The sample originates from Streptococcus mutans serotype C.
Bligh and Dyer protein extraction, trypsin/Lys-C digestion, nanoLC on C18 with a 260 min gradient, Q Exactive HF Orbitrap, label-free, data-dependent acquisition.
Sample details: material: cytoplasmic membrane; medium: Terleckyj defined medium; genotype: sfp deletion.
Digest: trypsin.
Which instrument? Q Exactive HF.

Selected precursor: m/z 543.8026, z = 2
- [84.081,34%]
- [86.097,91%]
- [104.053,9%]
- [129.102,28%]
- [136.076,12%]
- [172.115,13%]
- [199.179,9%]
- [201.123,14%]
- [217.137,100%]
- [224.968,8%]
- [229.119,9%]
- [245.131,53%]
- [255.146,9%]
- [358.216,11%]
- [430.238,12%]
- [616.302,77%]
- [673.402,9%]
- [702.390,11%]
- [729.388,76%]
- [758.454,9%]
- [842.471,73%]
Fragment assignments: 430.238 = y4, 616.302 = y6, 729.388 = y7, 842.471 = y8, 245.131 = b2, 358.216 = b3, 255.146 = y2-17, 217.137 = a2, 86.097 = immonium L/I, 104.053 = immonium M
Peptide matches:
- MIILGESAPR | probable, 90%
Formula: C47H83N13O14S; Share of listed intensity explained: 76%; Cleavages seen: 4 of 9; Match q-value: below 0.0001; Source protein: UDP-N-acetylmuramoylalanine--D-glutamate ligase (murD, Q8DVE3); Residues: 375-384; Protein's organism: Streptococcus mutans; Neutral mass: 1085.591 Da